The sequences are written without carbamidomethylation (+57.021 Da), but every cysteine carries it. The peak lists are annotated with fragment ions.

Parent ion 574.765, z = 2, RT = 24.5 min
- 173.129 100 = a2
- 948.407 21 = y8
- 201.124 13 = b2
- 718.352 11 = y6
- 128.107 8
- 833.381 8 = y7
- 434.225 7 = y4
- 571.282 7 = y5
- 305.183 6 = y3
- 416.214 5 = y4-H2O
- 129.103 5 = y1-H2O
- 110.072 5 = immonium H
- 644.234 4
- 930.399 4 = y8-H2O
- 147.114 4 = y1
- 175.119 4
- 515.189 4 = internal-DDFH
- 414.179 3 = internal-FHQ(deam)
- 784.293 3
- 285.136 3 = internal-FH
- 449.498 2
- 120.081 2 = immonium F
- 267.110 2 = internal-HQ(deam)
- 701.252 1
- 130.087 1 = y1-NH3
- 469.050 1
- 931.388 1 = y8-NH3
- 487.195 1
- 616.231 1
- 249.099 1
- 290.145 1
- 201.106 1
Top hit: SIDDFHQ(deam)GTK
How sure: high
Also possible: nothing close
PTMs: deamidation on Q7
Share of listed intensity explained: 88%
Cleavages seen: 7 of 9
Source protein: Dihydropyrimidinase (DPYS, Q14117)
Residues: 79-88
Species: Homo sapiens
Neutral mass: 1147.515 Da
Stretches of unproven order: S1-I2, G8-T9

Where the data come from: Taxon: Homo sapiens. Protease used: trypsin. Acquired with HCD fragmentation.